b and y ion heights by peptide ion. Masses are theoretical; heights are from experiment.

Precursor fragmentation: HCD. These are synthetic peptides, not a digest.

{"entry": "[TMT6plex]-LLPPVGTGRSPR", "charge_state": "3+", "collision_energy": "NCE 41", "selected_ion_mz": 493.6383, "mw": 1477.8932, "data": [[175.119,9,"y1"],[272.172,5,"y2"],[286.667,1,"y5 2+"],[337.191,1,"y6 2+"],[343.254,34,"b1"],[359.204,5,"y3"],[365.701,2,"y7 2+"],[415.236,1,"y8 2+"],[456.338,100,"b2"],[463.762,15,"y9 2+"],[512.288,39,"y10 2+"],[553.391,2,"b3"],[560.856,1,"b9 2+"],[568.830,6,"y11 2+"],[652.898,1,"b11 2+"],[673.374,2,"y6"],[730.395,4,"y7"],[829.464,3,"y8"],[926.517,7,"y9"],[1023.569,6,"y10"]]}

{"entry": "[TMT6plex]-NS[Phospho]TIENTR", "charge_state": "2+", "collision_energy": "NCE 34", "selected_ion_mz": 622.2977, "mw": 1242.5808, "data": [[175.119,100,"y1"],[276.167,28,"y2"],[344.213,65,"b1"],[390.210,74,"y3"],[511.211,23,"b2"],[519.252,49,"y4"],[632.336,16,"y5"],[725.343,20,"b4"],[733.384,84,"y6"],[854.386,22,"b5"],[900.382,11,"y7"]]}

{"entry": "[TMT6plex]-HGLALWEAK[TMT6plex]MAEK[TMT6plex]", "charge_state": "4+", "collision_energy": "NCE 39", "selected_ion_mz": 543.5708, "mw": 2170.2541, "data": [[184.118,4,"b1 2+"],[212.629,7,"b2 2+"],[269.171,22,"b3 2+"],[304.690,37,"b4 2+"],[361.232,5,"b5 2+"],[367.229,11,"b1"],[376.276,36,"y1"],[424.251,30,"b2"],[454.271,9,"b6 2+"],[505.318,39,"y2"],[518.792,10,"b7 2+"],[532.831,29,"y5 2+"],[537.335,49,"b3"],[554.311,2,"b8 2+"],[556.322,1,"b11 3+"],[568.349,73,"y6 2+"],[576.355,27,"y3"],[608.372,100,"b4"],[632.870,73,"y7 2+"],[707.396,17,"y4"],[721.456,51,"b5"],[725.910,50,"y8 2+"],[732.940,3,"b9 2+"],[782.452,7,"y9 2+"],[817.971,1,"y10 2+"],[907.535,5,"b6"],[1107.615,4,"b8"]]}

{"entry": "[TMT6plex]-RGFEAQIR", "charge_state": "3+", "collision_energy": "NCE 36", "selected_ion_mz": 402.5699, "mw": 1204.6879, "data": [[175.119,100,"y1"],[193.639,17,"b1 2+"],[222.150,7,"b2 2+"],[288.203,30,"y2"],[295.684,6,"b3 2+"],[360.206,63,"b4 2+"],[386.271,3,"b1"],[395.724,44,"b5 2+"],[416.262,35,"y3"],[443.293,2,"b2"],[459.753,83,"b6 2+"],[487.299,86,"y4"],[590.361,2,"b3"],[616.341,30,"y5"],[719.404,13,"b4"],[763.410,11,"y6"],[790.441,15,"b5"],[820.431,23,"y7"],[918.500,13,"b6"]]}

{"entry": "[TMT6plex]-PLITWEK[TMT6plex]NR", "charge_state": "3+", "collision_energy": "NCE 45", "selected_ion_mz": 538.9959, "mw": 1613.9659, "data": [[175.119,52,"y1"],[289.162,9,"y2"],[323.714,10,"y3 2+"],[327.223,6,"b1"],[388.235,1,"y4 2+"],[440.307,100,"b2"],[481.274,3,"y5 2+"],[531.798,7,"y6 2+"],[553.391,50,"b3"],[588.340,7,"y7 2+"],[644.882,3,"y8 2+"],[646.420,12,"y3"],[654.439,29,"b4"],[720.934,7,"b8 2+"],[775.462,12,"y4"],[840.518,6,"b5"],[961.542,15,"y5"],[969.561,8,"b6"],[1062.589,34,"y6"],[1175.673,17,"y7"],[1288.757,11,"y8"]]}

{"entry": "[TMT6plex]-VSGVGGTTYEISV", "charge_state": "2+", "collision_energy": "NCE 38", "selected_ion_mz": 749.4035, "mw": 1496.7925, "data": [[118.086,9,"y1"],[205.118,44,"y2"],[329.239,17,"b1"],[416.271,12,"b2"],[473.292,23,"b3"],[572.361,67,"b4"],[629.382,29,"b5"],[686.403,45,"b6"],[787.451,44,"b7"],[888.499,100,"b8"],[1051.562,25,"b9"],[1180.605,65,"b10"]]}

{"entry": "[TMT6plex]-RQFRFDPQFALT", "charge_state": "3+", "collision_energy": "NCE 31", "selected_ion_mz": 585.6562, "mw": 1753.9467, "data": [[120.066,13,"y1"],[233.150,7,"y2"],[409.253,1,"b4 2+"],[540.301,100,"b6 2+"],[588.827,2,"b7 2+"],[652.857,34,"b8 2+"],[676.366,2,"y6"],[726.391,33,"b9 2+"],[761.909,64,"b10 2+"],[818.451,12,"b11 2+"],[1079.595,4,"b6"]]}

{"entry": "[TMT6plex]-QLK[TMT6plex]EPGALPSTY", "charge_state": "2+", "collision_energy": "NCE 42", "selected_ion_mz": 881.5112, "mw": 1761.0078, "data": [[182.081,44,"y1"],[283.129,42,"y2"],[358.229,98,"b1"],[370.161,6,"y3"],[467.214,17,"y4"],[471.313,55,"b2"],[556.347,100,"b6 2+"],[591.866,52,"b7 2+"],[648.408,7,"b8 2+"],[828.571,50,"b3"],[957.613,53,"b4"],[1054.666,5,"b5"],[1111.688,25,"b6"],[1182.725,11,"b7"]]}

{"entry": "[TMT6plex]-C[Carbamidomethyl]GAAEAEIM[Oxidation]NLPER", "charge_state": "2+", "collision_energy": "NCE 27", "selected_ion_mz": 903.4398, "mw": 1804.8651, "data": [[175.119,100,"y1"],[390.201,100,"b1"],[401.214,50,"y3"],[518.259,50,"b3"],[718.339,50,"b5"],[918.419,100,"b7"]]}

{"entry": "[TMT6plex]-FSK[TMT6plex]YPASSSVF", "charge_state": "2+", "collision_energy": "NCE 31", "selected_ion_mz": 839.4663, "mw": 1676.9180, "data": [[166.086,3,"y1"],[265.155,3,"y2"],[377.239,8,"b1"],[464.271,3,"b2"],[541.326,3,"b5 2+"],[576.845,27,"b6 2+"],[620.361,25,"b7 2+"],[663.877,38,"b8 2+"],[694.341,6,"y7"],[707.393,100,"b9 2+"],[756.927,47,"b10 2+"],[821.529,8,"b3"],[857.404,2,"y8"],[984.592,8,"b4"],[1152.682,2,"b6"],[1214.662,1,"y9"],[1239.714,2,"b7"],[1301.694,3,"y10"],[1326.746,1,"b8"],[1413.778,1,"b9"]]}

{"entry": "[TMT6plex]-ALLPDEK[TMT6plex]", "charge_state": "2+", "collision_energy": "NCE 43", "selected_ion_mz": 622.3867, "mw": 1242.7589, "data": [[301.207,92,"b1"],[359.203,2,"y4 2+"],[376.276,23,"y1"],[414.291,100,"b2"],[505.318,40,"y2"],[527.375,36,"b3"],[620.345,6,"y3"],[717.398,45,"y4"],[739.455,7,"b5"],[830.482,7,"y5"],[868.498,1,"b6"],[943.566,3,"y6"]]}

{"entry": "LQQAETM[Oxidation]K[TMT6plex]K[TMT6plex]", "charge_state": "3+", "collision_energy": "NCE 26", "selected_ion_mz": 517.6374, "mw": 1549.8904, "data": [[242.150,32,"b2"],[367.270,6,"y2 2+"],[370.208,6,"b3"],[376.276,4,"y1"],[440.788,5,"y3 2+"],[491.312,16,"y4 2+"],[555.833,16,"y5 2+"],[591.352,44,"y6 2+"],[655.381,100,"y7 2+"]]}

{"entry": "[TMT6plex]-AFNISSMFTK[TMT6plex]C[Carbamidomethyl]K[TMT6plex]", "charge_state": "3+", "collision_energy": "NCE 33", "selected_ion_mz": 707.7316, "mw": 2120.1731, "data": [[301.207,100,"b1"],[376.276,72,"y1"],[447.286,31,"y3 2+"],[448.276,44,"b2"],[497.810,47,"y4 2+"],[536.306,66,"y2"],[562.319,53,"b3"],[571.344,53,"y5 2+"],[636.864,28,"y6 2+"],[675.403,53,"b4"],[680.380,44,"y7 2+"],[723.896,88,"y8 2+"],[762.435,16,"b5"],[780.438,41,"y9 2+"],[793.444,47,"b10 2+"],[837.460,56,"y10 2+"],[849.467,19,"b6"],[873.460,12,"b11 2+"],[893.564,16,"y3"],[910.994,78,"y11 2+"],[980.507,19,"b7"],[994.612,25,"y4"],[1141.680,9,"y5"]]}

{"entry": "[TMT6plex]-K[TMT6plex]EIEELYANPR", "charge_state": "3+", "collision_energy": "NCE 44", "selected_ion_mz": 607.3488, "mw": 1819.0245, "data": [[175.119,29,"y1"],[272.172,44,"y2"],[294.218,13,"b1 2+"],[358.739,65,"b2 2+"],[386.215,8,"y3"],[415.281,19,"b3 2+"],[457.252,15,"y4"],[479.802,43,"b4 2+"],[544.324,100,"b5 2+"],[600.866,40,"b6 2+"],[620.315,15,"y5"],[682.397,7,"b7 2+"],[716.471,5,"b2"],[717.916,1,"b8 2+"],[733.399,12,"y6"],[829.555,1,"b3"],[862.442,9,"y7"],[958.597,4,"b4"],[991.484,8,"y8"],[1087.640,6,"b5"],[1104.568,4,"y9"],[1200.724,1,"b6"],[1233.611,4,"y10"]]}